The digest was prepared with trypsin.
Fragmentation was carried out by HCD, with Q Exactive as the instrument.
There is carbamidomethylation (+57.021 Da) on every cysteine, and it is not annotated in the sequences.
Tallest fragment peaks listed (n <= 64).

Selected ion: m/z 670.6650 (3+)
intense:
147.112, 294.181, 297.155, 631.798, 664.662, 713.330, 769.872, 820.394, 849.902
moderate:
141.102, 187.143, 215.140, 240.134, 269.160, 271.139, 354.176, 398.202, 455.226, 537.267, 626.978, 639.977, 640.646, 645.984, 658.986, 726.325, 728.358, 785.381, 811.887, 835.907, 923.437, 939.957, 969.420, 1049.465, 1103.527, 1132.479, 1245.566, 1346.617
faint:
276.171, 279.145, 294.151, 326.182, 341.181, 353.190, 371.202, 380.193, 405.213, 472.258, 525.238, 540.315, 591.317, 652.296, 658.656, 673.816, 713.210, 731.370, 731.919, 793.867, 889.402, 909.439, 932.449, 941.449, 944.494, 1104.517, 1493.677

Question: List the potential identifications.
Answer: QK(gg)TLYGRPNWDNEFK (prob. 99%)

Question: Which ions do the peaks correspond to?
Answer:
147.112  y1 +K
294.181  y2 +F
537.267  y4 +NE
652.296  y5 +D
1049.465  y8 +PNW
525.238  y8++
631.798  y10++ +GR
713.330  y11++ +Y
769.872  y12++ +L
820.394  y13++ +T
371.202  b2 +QK(gg)
932.449  b14++
276.171  y2-H2O
405.213  y3-H2O
1245.566  y10-NH3
811.887  y13-NH3++
353.190  b2-H2O
354.176  b2-NH3
455.226  b3-NH3
731.370  b5-NH3
944.494  b7-NH3
728.358  b11-H2O++
785.381  b12-H2O++
849.902  b13-H2O++
923.437  b14-H2O++
664.662  prec-H2O+++
187.143  internal TL-CO
215.140  internal TL

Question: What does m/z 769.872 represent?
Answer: Peak at m/z 769.872, assigned y12++: the last 12 residues (LYGRPNWDNEFK), charge 2+.

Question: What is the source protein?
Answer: NADPH oxidase 2 (Cybb, Q61093), residues 507 to 521.

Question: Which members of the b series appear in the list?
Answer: b2 and b14.